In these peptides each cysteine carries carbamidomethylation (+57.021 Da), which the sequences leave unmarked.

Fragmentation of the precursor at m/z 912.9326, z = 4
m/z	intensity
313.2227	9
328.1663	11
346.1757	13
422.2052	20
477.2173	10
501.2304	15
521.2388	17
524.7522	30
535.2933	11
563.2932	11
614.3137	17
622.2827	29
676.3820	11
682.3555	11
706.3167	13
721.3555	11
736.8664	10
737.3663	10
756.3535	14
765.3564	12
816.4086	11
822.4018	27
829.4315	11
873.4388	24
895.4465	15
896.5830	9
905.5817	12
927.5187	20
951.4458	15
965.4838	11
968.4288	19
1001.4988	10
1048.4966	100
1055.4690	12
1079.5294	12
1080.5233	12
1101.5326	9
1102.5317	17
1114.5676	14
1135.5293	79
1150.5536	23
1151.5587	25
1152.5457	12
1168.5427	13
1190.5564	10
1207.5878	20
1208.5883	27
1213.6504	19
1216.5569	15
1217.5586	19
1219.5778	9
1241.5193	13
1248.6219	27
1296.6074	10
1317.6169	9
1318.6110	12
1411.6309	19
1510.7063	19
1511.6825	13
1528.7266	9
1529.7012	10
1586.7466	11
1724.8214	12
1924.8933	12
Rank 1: GISEDSHLESLQDVGQSAAPTFMISPETVTGMGEK
How sure: high
Mass error: +1.1 ppm
Matched intensity: 46%
Bonds covered: 15 of 34
Residues whose order the peaks leave open: G1-E9, G15-A19, P20-M23, G31-K35
Ions assigned: 1048.4966 y10; 1135.5293 y11; 524.7522 y10++; 622.2827 y6; 1248.6219 y12; 822.4018 y8; 1510.7063 b14; 968.4288 b9; 1411.6309 b13; 521.2388 y5; 951.4458 y9; 1168.5427 b11; 346.1757 int. PTF; 706.3167 b13++; 1924.8933 b19; 1055.4690 b10; 1724.8214 y16; 721.3555 y7; 328.1663 int. PTF-H2O; 477.2173 int. PTFM; 1296.6074 b12

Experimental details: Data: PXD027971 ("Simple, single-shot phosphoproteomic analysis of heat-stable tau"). The study's record names Macaca mulatta and Rattus norvegicus. Sample details: material: dorsolateral prefrontal cortex; time: 28.6 years of age; age group: aged; extract: heat-stable fraction, total lysate (unenriched). Digest: trypsin. Spectrometer: Q Exactive.